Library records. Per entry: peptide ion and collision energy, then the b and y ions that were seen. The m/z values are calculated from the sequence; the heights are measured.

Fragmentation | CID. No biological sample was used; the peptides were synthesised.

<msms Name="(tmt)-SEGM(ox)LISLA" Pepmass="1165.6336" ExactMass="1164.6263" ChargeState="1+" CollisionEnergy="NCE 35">
<mzs>446.245 503.266 650.302 763.386 849.439 876.470 963.502 1076.586</mzs>
<intensities>8.0 3.0 8.0 23.0 2.0 100.0 26.0 36.0</intensities>
<ion>"b2" "b3" "b4" "b5" "y8" "b6" "b7" "b8"</ion>
</msms>

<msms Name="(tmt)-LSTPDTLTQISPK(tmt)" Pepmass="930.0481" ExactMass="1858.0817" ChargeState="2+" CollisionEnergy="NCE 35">
<mzs>343.254 376.276 430.286 473.328 531.334 560.361 673.445 743.414 801.503 844.461 902.551 957.545 1015.635 1058.593 1116.683 1186.652 1231.710 1299.736 1328.762 1386.768 1429.810 1483.821 1516.842</mzs>
<intensities>17.0 28.0 18.0 100.0 41.0 60.0 21.0 80.0 13.0 13.0 24.0 19.0 8.0 12.0 59.0 25.0 2.0 44.0 54.0 48.0 10.0 2.0 20.0</intensities>
<ion>"b1" "y1" "b2" "y2" "b3" "y3" "y4" "b5" "y5" "b6" "y6" "b7" "y7" "b8" "y8" "b9" "y9" "b10" "y10" "b11" "y11" "b12" "y12"</ion>
</msms>

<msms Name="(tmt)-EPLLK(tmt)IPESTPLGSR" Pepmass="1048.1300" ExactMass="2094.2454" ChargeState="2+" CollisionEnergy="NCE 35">
<mzs>359.213 456.266 529.309 569.350 625.418 630.357 682.434 689.939 707.417 717.389 733.455 763.959 820.501 846.432 869.027 889.047 917.558 943.484 961.074 1056.568 1152.776 1378.871 1413.826 1465.903 1526.910 1566.951 1737.047 1921.141</mzs>
<intensities>8.8 1.1 5.5 3.3 3.3 3.3 3.3 2.2 3.3 18.7 1.1 3.3 3.3 4.4 100.0 4.4 2.2 37.4 6.6 13.2 28.6 15.4 9.9 1.1 3.3 3.3 20.9 3.3</intensities>
<ion>"b1" "b2" "y5" "b3" "b7^2" "y6" "b4" "b8^2" "y11^2" "y7" "b9^2" "y12^2" "y13^2" "y8" "y14^2" "b12^2" "b13^2" "y9" "b14^2" "y10" "b6" "b8" "y11" "b9" "y12" "b10" "y14" "b14"</ion>
</msms>

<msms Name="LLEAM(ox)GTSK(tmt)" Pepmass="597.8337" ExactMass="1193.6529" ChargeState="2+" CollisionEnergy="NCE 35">
<mzs>227.175 311.192 356.218 376.276 384.710 420.228 427.255 463.308 484.750 541.292 564.355 574.291 621.377 631.312 732.360 768.412 819.392 839.449 968.492</mzs>
<intensities>18.0 1.0 18.0 46.0 9.0 18.0 24.0 100.0 61.0 11.0 32.0 45.0 95.0 10.0 29.0 55.0 14.0 41.0 15.0</intensities>
<ion>"b2" "y4^2" "b3" "y1" "y5^2" "y6^2" "b4" "y2" "y7^2" "y8^2" "y3" "b5" "y4" "b6" "b7" "y5" "b8" "y6" "y7"</ion>
</msms>

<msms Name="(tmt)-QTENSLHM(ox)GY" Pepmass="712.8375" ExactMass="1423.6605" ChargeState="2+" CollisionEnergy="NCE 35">
<mzs>386.138 459.276 520.272 523.197 588.319 593.790 622.301 702.362 789.394 837.356 902.478 1039.537</mzs>
<intensities>23.5 17.7 100.0 41.2 11.8 82.4 94.1 5.9 17.7 5.9 100.0 52.9</intensities>
<ion>"y3" "b2" "b7^2" "y4" "b3" "b8^2" "b9^2" "b4" "b5" "y7" "b6" "b7"</ion>
</msms>